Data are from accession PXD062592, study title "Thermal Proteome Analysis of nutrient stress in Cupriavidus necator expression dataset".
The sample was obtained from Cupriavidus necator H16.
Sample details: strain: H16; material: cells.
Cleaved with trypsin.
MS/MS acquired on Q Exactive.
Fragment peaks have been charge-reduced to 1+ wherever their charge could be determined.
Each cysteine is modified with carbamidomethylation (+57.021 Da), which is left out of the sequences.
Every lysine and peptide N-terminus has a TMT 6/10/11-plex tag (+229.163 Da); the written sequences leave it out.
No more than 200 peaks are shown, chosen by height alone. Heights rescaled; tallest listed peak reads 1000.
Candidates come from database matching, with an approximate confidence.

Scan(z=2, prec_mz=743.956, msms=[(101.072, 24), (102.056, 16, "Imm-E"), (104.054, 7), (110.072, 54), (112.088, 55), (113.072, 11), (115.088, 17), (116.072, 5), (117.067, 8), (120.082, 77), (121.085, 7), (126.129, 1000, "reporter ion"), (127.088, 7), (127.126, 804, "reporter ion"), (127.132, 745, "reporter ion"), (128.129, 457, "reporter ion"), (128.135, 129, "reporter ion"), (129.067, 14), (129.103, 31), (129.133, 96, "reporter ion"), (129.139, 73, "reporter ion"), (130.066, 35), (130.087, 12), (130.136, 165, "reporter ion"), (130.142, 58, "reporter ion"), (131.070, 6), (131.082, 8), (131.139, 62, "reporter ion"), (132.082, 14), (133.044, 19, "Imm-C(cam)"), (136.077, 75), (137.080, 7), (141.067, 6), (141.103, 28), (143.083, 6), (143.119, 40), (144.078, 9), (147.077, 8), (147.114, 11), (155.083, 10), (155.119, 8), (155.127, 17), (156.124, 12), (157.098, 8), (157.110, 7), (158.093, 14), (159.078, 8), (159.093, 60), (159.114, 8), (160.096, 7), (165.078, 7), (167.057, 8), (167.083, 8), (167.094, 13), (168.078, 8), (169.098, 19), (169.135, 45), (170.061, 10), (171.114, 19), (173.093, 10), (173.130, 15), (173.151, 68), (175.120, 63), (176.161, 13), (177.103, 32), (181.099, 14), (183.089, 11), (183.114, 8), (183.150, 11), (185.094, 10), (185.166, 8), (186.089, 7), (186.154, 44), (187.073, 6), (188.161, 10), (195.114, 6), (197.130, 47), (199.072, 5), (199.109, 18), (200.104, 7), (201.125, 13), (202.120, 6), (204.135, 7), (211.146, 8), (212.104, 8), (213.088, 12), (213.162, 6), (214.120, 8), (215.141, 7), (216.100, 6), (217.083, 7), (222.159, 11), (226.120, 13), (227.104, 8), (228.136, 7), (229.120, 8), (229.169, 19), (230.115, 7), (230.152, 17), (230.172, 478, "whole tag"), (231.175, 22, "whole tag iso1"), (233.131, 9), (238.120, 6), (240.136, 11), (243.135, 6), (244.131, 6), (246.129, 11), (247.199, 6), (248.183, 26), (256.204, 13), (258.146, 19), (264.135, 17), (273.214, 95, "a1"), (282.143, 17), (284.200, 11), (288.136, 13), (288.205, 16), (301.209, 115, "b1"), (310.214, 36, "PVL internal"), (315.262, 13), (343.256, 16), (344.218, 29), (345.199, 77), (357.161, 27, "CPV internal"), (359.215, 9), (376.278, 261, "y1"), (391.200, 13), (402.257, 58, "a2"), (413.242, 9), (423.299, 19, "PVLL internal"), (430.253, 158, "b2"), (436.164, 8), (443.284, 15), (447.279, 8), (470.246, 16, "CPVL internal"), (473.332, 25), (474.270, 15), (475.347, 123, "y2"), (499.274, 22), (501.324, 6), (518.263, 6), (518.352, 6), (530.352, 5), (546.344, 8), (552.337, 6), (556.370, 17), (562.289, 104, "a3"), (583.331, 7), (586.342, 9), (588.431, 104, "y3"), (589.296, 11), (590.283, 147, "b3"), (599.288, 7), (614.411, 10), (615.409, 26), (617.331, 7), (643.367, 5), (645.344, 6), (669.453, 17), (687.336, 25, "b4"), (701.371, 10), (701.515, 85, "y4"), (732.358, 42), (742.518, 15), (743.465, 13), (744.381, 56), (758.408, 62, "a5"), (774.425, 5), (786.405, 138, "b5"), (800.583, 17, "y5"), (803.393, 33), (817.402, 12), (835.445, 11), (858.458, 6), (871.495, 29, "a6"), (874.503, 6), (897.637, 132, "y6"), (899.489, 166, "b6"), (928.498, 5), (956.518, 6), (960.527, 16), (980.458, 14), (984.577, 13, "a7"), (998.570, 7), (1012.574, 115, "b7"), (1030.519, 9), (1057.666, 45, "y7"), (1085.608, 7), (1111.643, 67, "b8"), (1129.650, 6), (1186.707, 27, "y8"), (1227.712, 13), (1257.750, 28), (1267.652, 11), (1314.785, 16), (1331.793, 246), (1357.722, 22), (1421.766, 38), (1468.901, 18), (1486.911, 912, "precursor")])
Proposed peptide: AECPVLLVK
Reliability: very high
Elemental formula: C62[13C]8H121N13[15N]2O17S
Calculated mass: 1485.8995 Da
Matched intensity: 72%
Backbone bonds with an ion: 8 of 8
Termini: one end was not made by the enzyme
Order not fixed by the main ion series: none